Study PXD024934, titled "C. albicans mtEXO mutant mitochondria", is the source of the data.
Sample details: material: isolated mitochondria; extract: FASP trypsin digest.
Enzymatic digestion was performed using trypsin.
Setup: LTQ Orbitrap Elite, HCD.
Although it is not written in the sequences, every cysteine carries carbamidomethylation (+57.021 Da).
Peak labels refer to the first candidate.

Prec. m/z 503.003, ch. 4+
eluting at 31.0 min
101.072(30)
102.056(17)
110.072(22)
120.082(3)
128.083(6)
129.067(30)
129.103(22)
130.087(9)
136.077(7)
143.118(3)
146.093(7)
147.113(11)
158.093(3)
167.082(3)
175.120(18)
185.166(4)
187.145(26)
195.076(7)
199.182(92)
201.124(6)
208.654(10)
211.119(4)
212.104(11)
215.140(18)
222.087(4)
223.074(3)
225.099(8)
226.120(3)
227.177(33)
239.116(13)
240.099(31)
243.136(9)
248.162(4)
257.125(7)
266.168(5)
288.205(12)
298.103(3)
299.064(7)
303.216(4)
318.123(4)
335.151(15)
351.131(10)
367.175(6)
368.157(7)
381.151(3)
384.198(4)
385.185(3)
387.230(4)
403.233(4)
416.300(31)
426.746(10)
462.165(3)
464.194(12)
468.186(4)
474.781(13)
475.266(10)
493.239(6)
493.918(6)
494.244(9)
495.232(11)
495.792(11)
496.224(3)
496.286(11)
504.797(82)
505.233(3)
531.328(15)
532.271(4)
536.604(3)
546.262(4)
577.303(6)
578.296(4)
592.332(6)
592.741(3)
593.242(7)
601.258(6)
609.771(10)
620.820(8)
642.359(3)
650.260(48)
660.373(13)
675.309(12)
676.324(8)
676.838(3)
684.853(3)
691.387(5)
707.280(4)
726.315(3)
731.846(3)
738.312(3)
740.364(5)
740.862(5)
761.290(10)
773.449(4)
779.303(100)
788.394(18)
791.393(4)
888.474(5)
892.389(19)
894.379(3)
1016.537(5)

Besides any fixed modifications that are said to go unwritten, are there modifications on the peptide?
Negative.

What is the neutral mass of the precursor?
The calculation (m/z − 1.00728) × 4 returns 2007.983 Da.

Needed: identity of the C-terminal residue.
The residue is lysine (K).

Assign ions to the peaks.
240.099 (b2-NH3+) | 416.300 (y3+) | 101.072 (a1+) | 129.103 (y1-H2O+) | 110.072 (H immonium) | 102.056 (E immonium) | 531.328 (y4+) | 660.373 (y5+) | 239.116 (b2-H2O+) | 675.309 (b11++) | 495.232 (b4-H2O+) | 147.113 (y1+) | 609.771 (b10-H2O++) | 208.654 (y3++) | 130.087 (y1-NH3+) | 620.820 (y10++) | 368.157 (b3-NH3+) | 257.125 (b2+) | 367.175 (b3-H2O+) | 577.303 (y9++) | 740.862 (y12-NH3++ isotope) | 1016.537 (y8+) | 740.364 (y12-NH3++) | 888.474 (y7+) | 266.168 (y4++) | 387.230 (y6++) | 303.216 (y2+) | 468.186 (SHQD internal) | 773.449 (y6+) | 642.359 (y5-H2O+) | 684.853 (y11++) | 381.151 (HQD internal) | 496.224 (b4-NH3+) | 385.185 (b3+)

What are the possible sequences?
QQQQQQSHQDLEDLRK, confident, 99%

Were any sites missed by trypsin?
The chain stayed uncut after R15, which makes 1.

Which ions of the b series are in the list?
b2, b3 and b11.

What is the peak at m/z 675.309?
The signal at m/z 675.309 corresponds to b11++, namely the first 11 residues (QQQQQQSHQDL), charge 2+.

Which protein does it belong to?
Uncharacterized protein (CAALFM_C502590CA, A0A1D8PNG7), residues 479 to 494.